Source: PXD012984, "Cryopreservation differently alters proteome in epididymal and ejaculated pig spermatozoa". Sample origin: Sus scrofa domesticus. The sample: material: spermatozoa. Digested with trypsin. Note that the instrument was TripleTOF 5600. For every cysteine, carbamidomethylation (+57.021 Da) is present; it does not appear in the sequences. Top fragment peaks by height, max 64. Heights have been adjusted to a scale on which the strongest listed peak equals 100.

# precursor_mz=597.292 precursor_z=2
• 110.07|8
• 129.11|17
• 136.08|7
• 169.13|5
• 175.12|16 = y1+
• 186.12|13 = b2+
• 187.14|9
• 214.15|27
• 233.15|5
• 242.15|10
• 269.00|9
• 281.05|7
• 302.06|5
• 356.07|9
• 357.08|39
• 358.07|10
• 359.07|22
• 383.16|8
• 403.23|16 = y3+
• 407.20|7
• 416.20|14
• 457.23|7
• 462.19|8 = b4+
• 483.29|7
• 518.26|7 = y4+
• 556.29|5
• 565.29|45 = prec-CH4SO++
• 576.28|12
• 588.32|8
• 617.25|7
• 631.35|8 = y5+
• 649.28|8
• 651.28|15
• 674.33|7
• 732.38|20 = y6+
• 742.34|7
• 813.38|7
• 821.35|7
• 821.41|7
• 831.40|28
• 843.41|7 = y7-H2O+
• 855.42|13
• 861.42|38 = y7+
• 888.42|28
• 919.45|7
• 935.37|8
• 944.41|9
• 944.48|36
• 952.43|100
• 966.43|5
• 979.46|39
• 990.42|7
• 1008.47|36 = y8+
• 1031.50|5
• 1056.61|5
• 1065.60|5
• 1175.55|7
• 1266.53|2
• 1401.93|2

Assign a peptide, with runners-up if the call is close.
GKM(ox)ETLDIDR - very strong, 99%

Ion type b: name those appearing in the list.
b2 and b4.

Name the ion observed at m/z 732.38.
m/z: 732.38 | Ion: y6+ | Description: the last 6 residues (TLDIDR), charge 1+

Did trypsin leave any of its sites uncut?
Total missed: 1 (after K2).